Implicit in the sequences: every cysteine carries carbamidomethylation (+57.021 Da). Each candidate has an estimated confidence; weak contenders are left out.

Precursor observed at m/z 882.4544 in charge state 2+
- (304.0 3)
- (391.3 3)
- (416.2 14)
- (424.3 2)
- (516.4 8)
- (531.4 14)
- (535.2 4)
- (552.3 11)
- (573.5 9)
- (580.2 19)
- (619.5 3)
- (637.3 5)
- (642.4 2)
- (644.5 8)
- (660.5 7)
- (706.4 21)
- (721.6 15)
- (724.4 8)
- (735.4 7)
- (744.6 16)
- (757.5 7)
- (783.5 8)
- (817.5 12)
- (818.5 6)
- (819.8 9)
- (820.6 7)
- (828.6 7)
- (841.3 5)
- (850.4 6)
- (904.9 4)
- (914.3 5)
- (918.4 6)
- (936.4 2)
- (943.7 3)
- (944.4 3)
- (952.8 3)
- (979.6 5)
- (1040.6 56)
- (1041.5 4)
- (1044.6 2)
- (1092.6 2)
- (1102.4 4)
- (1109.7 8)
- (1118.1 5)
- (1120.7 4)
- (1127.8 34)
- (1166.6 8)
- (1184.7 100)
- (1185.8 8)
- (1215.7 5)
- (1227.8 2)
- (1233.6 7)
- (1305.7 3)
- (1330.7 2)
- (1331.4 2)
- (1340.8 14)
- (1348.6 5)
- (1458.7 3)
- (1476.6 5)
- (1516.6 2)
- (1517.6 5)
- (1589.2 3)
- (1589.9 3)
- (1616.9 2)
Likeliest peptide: YLM[Oxidation]GVGSPDALIDGAIR
How sure: 0.99
Lower-ranked matches: nothing close
Modified residues: oxidation on M3
Elemental formula: C77H126N20O25S
Monoisotopic mass: 1762.8924 Da
Precursor mass error: +1.1 ppm
Share of listed intensity explained: 71%
Bond coverage: 13 of 16
From protein: Queuine tRNA-ribosyltransferase (tgt, O32053)
Location: 248-264
Order not fixed by the main ion series: Y1-L2, G14-I16
Identified fragments: y12 1184.7, y10 1040.6, y11 1127.8, b7-18 706.4, b5 580.2, y15^2 744.6, y14 1340.8, y5 531.4, y4 416.2, a5 552.3, y12-18 1166.6, y12 iso1 1185.8, b7 724.4, y11-18 1109.7, y6 644.5, y8 828.6, y7 757.5, b12 1233.6, b9-18 918.4, a10 979.6, b6 637.3, b12-18 1215.7, y10 iso1 1041.5, b11 1120.7, y9 943.7, b16 1589.9, b6-18 619.5, b15-18 1458.7, y13^2 642.4, b9 936.4, b3 424.3, b13-18 1330.7, a11 1092.6

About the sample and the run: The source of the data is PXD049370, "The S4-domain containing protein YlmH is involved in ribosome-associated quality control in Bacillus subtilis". Source organism: Bacillus subtilis subsp. subtilis str. 168. Sample conditions: strain: 168; material: cells; medium: LB; extract: anti-FLAG affinity pull-down, in-gel tryptic digest. The protease here was trypsin. Instrument of acquisition: Q Exactive Plus. MS2 resolution: low (0.5 m/z tolerance).